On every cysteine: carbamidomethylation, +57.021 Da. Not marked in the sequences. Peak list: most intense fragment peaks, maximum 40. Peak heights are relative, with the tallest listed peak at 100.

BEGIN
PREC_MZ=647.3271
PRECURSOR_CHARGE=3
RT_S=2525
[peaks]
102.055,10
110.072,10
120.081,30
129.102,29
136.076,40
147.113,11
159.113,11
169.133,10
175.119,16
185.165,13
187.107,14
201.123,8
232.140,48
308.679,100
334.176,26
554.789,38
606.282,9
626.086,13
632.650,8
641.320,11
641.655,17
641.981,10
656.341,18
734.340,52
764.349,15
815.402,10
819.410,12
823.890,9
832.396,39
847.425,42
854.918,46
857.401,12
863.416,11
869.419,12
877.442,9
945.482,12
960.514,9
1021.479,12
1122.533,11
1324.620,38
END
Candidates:
#1 VSCRITDLYTDLRDGR (prob. 0.90)
Mods: only the fixed ones
Molecular formula: C80H134N26O28S
Theoretical neutral mass: 1938.9582 Da
Error: +0.7 ppm
Matched intensity: 53%
Backbone bonds with an ion: 6 of 15
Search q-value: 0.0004
Order not fixed by the main ion series: V1-S2, C3-D7, Y9-D11, L12-D14
Interpreted peaks: 308.679 -> y5²⁺, 232.140 -> y2, 854.918 -> b14²⁺, 136.076 -> imm(Y), 832.396 -> b7, 1324.620 -> b11, 554.789 -> y9²⁺, 641.655 -> precursor-NH3³⁺, 175.119 -> y1, 187.107 -> b2, 945.482 -> b8, 159.113 -> a2, 641.320 -> precursor-H2O³⁺, 815.402 -> y7-NH3, 877.442 -> y14²⁺

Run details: Sample species: Homo sapiens. Sample details: material: right atrium biopsy; clinical group: mitral valve regurgitation; fraction: 11. Proteins were subjected to digestion with trypsin. For these measurements the instrument was Q Exactive and fragmentation was done by HCD.